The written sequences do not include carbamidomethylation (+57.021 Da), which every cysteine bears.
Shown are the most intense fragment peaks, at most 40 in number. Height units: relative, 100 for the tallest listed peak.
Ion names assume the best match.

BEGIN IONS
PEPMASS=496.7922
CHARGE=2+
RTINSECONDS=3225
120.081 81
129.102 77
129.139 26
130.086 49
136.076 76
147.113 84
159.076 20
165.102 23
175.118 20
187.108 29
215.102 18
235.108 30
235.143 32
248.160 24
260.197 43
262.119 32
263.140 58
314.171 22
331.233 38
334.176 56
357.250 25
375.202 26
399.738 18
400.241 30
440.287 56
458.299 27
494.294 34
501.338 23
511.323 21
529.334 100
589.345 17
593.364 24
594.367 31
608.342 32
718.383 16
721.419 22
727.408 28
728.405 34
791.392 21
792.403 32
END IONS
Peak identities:
ion	m/z
y1 +K	147.113
y2 +T	248.160
y5 +FNV	608.342
y6 +I	721.419
b2 +TG	159.076
y1-H2O	129.102
y1-NH3	130.086
b7-H2O	727.408
b7-NH3	728.405
int IFN	375.202
F immonium	120.081
Proposed peptide: TGIIFNVTK
Chance of being right: 99%
Molecular formula: C46H77N11O13
Monoisotopic mass: 991.5702 Da
Explained intensity: 33%
Cleavages seen: 5 of 8
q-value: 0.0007
Protein: 60S ribosomal protein L21 (PTTT1_LOCUS7549, A0A8J9S110)
Location: 61-69
Observed mass: 991.570 Da
Order taken from the database: T1-G2, F5-V7

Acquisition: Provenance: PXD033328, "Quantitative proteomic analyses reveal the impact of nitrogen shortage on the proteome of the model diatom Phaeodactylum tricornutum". The sample originates from Phaeodactylum tricornutum. 20 µg protein stacked in NuPAGE gel, in-gel trypsin digestion, tip-based strong cation exchange into 4 fractions, C18 desalting; nanoLC (Reprosil C18, 140 min gradient) on Q Exactive HF, data-dependent MS/MS. Experimental condition: strain: Pt1 CCMP2561; material: cells; time: 7 days. The proteins were cleaved with trypsin. MS/MS on Q Exactive HF, fragmentation by HCD.